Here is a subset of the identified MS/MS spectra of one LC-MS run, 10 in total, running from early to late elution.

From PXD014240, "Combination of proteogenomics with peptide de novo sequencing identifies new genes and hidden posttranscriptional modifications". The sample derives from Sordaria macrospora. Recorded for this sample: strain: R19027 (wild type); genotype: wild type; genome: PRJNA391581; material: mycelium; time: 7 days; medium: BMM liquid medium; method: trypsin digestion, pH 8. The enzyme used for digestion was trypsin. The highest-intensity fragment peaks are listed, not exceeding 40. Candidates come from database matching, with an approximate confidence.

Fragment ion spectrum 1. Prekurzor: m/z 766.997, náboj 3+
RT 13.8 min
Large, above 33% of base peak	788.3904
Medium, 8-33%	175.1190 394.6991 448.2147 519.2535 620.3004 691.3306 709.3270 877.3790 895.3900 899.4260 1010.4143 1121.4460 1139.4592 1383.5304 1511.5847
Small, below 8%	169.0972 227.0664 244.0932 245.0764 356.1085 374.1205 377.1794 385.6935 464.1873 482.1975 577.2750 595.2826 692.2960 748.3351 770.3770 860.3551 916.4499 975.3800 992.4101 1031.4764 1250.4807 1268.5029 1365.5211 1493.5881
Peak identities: int(PA) at 169.0972 | y1 at 175.1190 | int(ED-H2O) at 227.0664 | int(DQ) at 244.0932 | int(ED) at 245.0764 | int(EDE-H2O) at 356.1085 | int(EDE) at 374.1205 | y3 at 377.1794 | y8-H2O²⁺ at 385.6935 | y8²⁺ at 394.6991 | y4 at 448.2147 | b4-H2O at 464.1873 | b4 at 482.1975 | y5 at 519.2535 | b5-H2O at 577.2750 | b5 at 595.2826 | y6 at 620.3004 | y7 at 691.3306 | b6-NH3 at 692.2960 | b6 at 709.3270 | b7-H2O at 748.3351 | y8-H2O at 770.3770 | y8 at 788.3904 | b8-H2O at 877.3790 | b8 at 895.3900 | y9-NH3 at 899.4260 | y9 at 916.4499 | b9-H2O at 992.4101 | b9 at 1010.4143 | y10 at 1031.4764 | b10-H2O at 1121.4460 | b10 at 1139.4592 | b11 at 1268.5029 | b12-H2O at 1365.5211 | b12 at 1383.5304 | b13-H2O at 1493.5881 | b13 at 1511.5847
Peptide: ESQHLNGEDEEDQPATAASDR [almost certain, 99%]
Modifications: none | Chemical formula: C90H139N29O42 | Calculated monoisotopic mass: 2297.9632 Da | Residues whose order the peaks leave open: E1-H4, G7-E8, S19-D20

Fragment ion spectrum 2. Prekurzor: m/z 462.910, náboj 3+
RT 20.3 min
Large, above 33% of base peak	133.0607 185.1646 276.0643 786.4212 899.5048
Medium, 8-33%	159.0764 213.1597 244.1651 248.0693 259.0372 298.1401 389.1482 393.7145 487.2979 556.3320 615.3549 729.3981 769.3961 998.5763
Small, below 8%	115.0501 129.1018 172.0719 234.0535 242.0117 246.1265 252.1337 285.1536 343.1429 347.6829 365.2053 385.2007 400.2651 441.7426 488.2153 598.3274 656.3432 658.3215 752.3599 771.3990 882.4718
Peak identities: y1-H2O at 129.1018 | int(GN) at 172.0719 | int(LV-CO) at 185.1646 | int(LV) at 213.1597 | y2 at 244.1651 | a2 at 248.0693 | b2 at 276.0643 | int(IGN) at 285.1536 | y6²⁺ at 365.2053 | y7-NH3²⁺ at 385.2007 | b3 at 389.1482 | y7²⁺ at 393.7145 | y3 at 400.2651 | y8-NH3²⁺ at 441.7426 | y4 at 487.2979 | b4 at 488.2153 | y10²⁺ at 556.3320 | y5-NH3 at 598.3274 | y5 at 615.3549 | b6 at 658.3215 | y6 at 729.3981 | y7-NH3 at 769.3961 | y7 at 786.4212 | y8-NH3 at 882.4718 | y8 at 899.5048 | y9 at 998.5763
Peptide: DC(cam)LVIGNQSRPK [almost certain, 99%]
Modifications: carbamidomethylation on C2 | Chemical formula: C57H99N19O19S | Calculated monoisotopic mass: 1385.7085 Da | Residues whose order the peaks leave open: D1-C2, P11-K12

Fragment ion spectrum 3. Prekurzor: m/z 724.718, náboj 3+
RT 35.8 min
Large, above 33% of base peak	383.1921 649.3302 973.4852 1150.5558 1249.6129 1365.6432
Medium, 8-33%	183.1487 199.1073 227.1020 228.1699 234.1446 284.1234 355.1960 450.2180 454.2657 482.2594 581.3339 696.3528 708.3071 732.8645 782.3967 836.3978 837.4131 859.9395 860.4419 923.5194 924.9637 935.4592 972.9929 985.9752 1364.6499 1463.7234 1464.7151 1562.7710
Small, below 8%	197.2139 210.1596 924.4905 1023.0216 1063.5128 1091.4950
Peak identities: b2-H2O at 210.1596 | b2 at 228.1699 | y2 at 234.1446 | int(PEG) at 284.1234 | int(VPEG) at 383.1921 | y4 at 450.2180 | b4 at 454.2657 | int(PEGVV) at 482.2594 | y6 at 708.3071 | y7 at 836.3978 | y16²⁺ at 859.9395 | b9 at 923.5194 | y8 at 935.4592 | y18²⁺ at 972.9929 | y9 at 1063.5128 | y10 at 1150.5558 | y11 at 1249.6129 | y12 at 1364.6499 | y12 M+1 at 1365.6432 | y13 at 1463.7234 | y13 M+1 at 1464.7151 | y14 at 1562.7710
Peptide: KVPEGVVVDVSQVKEESESK [almost certain, 99%]
Modifications: none | Chemical formula: C93H158N24O35 | Calculated monoisotopic mass: 2171.1321 Da | Residues whose order the peaks leave open: K1-V2, P3-E4, G5-V6, S17-E18, S19-K20

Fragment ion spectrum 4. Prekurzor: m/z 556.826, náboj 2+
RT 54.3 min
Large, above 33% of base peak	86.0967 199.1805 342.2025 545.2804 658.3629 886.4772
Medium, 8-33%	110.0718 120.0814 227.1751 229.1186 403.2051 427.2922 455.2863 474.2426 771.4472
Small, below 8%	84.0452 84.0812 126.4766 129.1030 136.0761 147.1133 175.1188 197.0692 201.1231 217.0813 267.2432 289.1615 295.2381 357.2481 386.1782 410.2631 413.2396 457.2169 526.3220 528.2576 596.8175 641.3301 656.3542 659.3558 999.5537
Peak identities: imm L/I at 86.0967 | y1 at 175.1188 | a2 at 199.1805 | int(ID-CO) at 201.1231 | b2 at 227.1751 | int(ID) at 229.1186 | y3 at 289.1615 | b3 at 342.2025 | y4-NH3 at 386.1782 | y4 at 403.2051 | int(DLLA) at 413.2396 | a4 at 427.2922 | b4 at 455.2863 | y5-NH3 at 457.2169 | y5 at 474.2426 | y6-NH3 at 528.2576 | y6 at 545.2804 | y7-NH3 at 641.3301 | y7 at 658.3629 | y8 at 771.4472 | y9 at 886.4772 | y10 at 999.5537
Peptide: LIDLLAANGGR [almost certain, 99%]
Modifications: none | Chemical formula: C48H85N15O15 | Calculated monoisotopic mass: 1111.6350 Da | Residues whose order the peaks leave open: none

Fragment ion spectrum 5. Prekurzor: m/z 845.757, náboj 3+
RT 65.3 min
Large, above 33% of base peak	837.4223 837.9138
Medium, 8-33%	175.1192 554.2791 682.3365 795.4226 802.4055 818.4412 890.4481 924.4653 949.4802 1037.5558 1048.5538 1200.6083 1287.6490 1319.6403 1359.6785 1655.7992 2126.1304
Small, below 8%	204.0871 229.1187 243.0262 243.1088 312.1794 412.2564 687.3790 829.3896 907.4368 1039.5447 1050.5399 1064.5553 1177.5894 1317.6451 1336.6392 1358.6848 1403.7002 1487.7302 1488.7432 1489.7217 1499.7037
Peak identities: y1 at 175.1192 | int(VE) at 229.1187 | int(QN) at 243.1088 | y2 at 312.1794 | y4 at 554.2791 | y5 at 682.3365 | y6 at 795.4226 | b7 at 818.4412 | y7-NH3 at 907.4368 | y7 at 924.4653 | b8 at 949.4802 | y8 at 1037.5558 | b9 at 1048.5538 | b10 at 1177.5894 | y9 at 1200.6083 | y10 at 1287.6490 | b12-H2O at 1317.6451 | y11 at 1358.6848 | y12 at 1487.7302
Peptide: KLQTEFAMVEASYLELQNQHR [almost certain, 99%]
Modifications: none | Chemical formula: C111H175N31O35S | Calculated monoisotopic mass: 2534.2588 Da | Residues whose order the peaks leave open: K1-A7, N18-Q19

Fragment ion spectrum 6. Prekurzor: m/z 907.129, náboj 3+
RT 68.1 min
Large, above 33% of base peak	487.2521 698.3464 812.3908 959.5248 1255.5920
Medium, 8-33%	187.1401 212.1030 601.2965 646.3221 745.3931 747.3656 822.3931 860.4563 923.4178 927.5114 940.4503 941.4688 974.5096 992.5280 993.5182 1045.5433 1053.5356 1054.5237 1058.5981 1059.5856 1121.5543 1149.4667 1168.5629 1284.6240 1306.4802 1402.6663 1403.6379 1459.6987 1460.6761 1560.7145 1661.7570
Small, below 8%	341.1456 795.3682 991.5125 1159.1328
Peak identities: int(NP) at 212.1030 | int(PQD) at 341.1456 | y4 at 487.2521 | y5 at 601.2965 | b6 at 646.3221 | y6 at 698.3464 | b7 at 747.3656 | y7-NH3 at 795.3682 | y7 at 812.3908 | y15-H2O²⁺ at 822.3931 | b8 at 860.4563 | y8-NH3 at 923.4178 | y8 at 940.4503 | b9 at 959.5248 | y9 at 1053.5356 | b10 at 1058.5981 | y10 at 1168.5629 | y11 at 1255.5920 | y12 at 1402.6663 | y13 at 1459.6987 | y14 at 1560.7145 | y15 at 1661.7570
Peptide: TLKDGMTLVVTTGFSDIQNPNPQDK [almost certain, 99%]
Modifications: none | Chemical formula: C117H191N31O41S | Calculated monoisotopic mass: 2718.3534 Da | Residues whose order the peaks leave open: T1-M6, P22-K25

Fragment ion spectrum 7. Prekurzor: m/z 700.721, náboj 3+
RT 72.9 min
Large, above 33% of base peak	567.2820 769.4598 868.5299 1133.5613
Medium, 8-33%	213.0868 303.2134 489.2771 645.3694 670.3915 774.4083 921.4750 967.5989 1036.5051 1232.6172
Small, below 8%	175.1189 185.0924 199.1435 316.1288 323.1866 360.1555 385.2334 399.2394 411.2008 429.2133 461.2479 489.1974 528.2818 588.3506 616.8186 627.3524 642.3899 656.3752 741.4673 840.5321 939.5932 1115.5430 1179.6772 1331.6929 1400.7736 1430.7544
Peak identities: y1 at 175.1189 | int(PD-CO) at 185.0924 | int(VV) at 199.1435 | int(PD) at 213.0868 | y2 at 303.2134 | int(EW) at 316.1288 | y6²⁺ at 323.1866 | int(PDF) at 360.1555 | b6²⁺ at 385.2334 | int(WLV) at 399.2394 | int(IEW-H2O) at 411.2008 | int(IEW) at 429.2133 | y8²⁺ at 461.2479 | int(PDFE) at 489.1974 | y4 at 489.2771 | int(EWLV) at 528.2818 | y10²⁺ at 567.2820 | y5 at 588.3506 | y11²⁺ at 616.8186 | y6-H2O at 627.3524 | y6 at 645.3694 | b5 at 670.3915 | a6 at 741.4673 | b6 at 769.4598 | y7 at 774.4083 | a7 at 840.5321 | b7 at 868.5299 | y8 at 921.4750 | b8 at 967.5989 | y9 at 1036.5051 | y10-H2O at 1115.5430 | y10 at 1133.5613 | b10 at 1179.6772 | y11 at 1232.6172 | y12 at 1331.6929 | y13 at 1430.7544
Peptide: KIEWLVVVPDFEGVGEKR [almost certain, 99%]
Modifications: none | Chemical formula: C98H154N24O27 | Calculated monoisotopic mass: 2099.1415 Da | Residues whose order the peaks leave open: K1-L5, G15-E16

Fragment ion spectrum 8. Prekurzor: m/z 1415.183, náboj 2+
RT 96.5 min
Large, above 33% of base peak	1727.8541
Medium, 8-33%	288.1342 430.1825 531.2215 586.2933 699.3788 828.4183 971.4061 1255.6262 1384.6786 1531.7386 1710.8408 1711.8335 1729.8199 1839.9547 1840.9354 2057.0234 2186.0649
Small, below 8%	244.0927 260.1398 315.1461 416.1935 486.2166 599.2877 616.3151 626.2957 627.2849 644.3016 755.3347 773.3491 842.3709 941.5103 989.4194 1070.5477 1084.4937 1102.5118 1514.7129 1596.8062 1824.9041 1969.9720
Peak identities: y2-H2O at 244.0927 | a2 at 260.1398 | b2 at 288.1342 | int(WQ) at 315.1461 | b3 at 416.1935 | int(QDIE) at 486.2166 | b4 at 531.2215 | y5 at 586.2933 | b5-H2O at 626.2957 | b5-NH3 at 627.2849 | b5 at 644.3016 | y6 at 699.3788 | b6-H2O at 755.3347 | b6 at 773.3491 | y7 at 828.4183 | b7-H2O at 842.3709 | y8 at 941.5103 | b8-H2O at 971.4061 | b8 at 989.4194 | y9 at 1070.5477 | b9-H2O at 1084.4937 | b9 at 1102.5118 | y11 at 1255.6262 | y12 at 1384.6786 | y13-NH3 at 1514.7129 | y13 at 1531.7386 | y15-NH3 at 1710.8408 | y15-NH3 M+1 at 1711.8335 | y15 at 1727.8541 | y16 at 1840.9354 | y17 at 1969.9720 | y18 at 2057.0234 | y19 at 2186.0649
Peptide: TWQDIESELPVFEGQELEIRPAEN [almost certain, 99%]
Modifications: none | Chemical formula: C125H189N31O44 | Calculated monoisotopic mass: 2828.3505 Da | Residues whose order the peaks leave open: T1-W2, P10-V11, G14-Q15, R20-N24

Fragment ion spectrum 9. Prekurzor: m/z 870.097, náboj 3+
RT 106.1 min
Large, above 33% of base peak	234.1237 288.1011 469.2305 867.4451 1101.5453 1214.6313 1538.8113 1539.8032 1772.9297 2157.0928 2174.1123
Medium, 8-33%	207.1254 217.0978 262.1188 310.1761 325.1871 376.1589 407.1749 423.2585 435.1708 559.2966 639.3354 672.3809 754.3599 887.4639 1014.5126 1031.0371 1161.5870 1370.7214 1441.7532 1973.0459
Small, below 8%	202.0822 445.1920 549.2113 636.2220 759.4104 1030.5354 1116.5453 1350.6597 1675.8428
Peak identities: int(NS) at 202.0822 | int(NF-CO) at 234.1237 | int(NF) at 262.1188 | b2 at 288.1011 | y2 at 310.1761 | int(PAGV) at 325.1871 | int(NFN) at 376.1589 | a3 at 407.1749 | y3 at 423.2585 | b3 at 435.1708 | int(LDTD) at 445.1920 | b4 at 549.2113 | int(PHPAGV) at 559.2966 | y5 at 639.3354 | y6 at 754.3599 | y7 at 867.4451 | y8 at 1014.5126 | y19²⁺ at 1030.5354 | y9 at 1101.5453 | y10 at 1214.6313 | y12 at 1370.7214 | y13 at 1441.7532 | y14 at 1538.8113 | y14 M+1 at 1539.8032 | y16 at 1772.9297 | y18 at 1973.0459 | y20-NH3 at 2157.0928 | y20 at 2174.1123
Peptide: (ac)-MNFNSSLPHPAGVISFLDTDLYK [almost certain, 99%]
Modifications: acetylation on the N-terminus | Chemical formula: C119H178N28O36S | Calculated monoisotopic mass: 2607.2679 Da | Residues whose order the peaks leave open: M1-N2, S6-L7, P8-H9, G12-V13, T19-D20, Y22-K23

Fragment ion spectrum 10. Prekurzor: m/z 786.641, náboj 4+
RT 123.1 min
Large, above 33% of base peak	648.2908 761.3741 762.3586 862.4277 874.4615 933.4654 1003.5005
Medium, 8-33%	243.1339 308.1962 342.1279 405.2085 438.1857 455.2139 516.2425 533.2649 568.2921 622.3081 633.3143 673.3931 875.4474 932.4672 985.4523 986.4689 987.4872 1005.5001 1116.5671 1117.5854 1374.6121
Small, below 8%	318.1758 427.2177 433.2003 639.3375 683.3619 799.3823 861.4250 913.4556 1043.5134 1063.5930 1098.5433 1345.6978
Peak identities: int(LE) at 243.1339 | y4 at 405.2085 | y5-NH3 at 516.2425 | y5 at 533.2649 | y6 at 648.2908 | y7 at 761.3741 | y8 at 874.4615 | b18²⁺ at 913.4556 | b9 at 985.4523 | y9-NH3 at 986.4689 | y9 at 1003.5005 | b10 at 1098.5433
Peptide: LDDEAAEQLLGGAIKDADAMLEIIDQGNSK [highly likely, 90%]
Modifications: none | Chemical formula: C132H219N35O51S | Calculated monoisotopic mass: 3142.5340 Da | Residues whose order the peaks leave open: L1-L9, G11-D18, A19-L21, G27-K30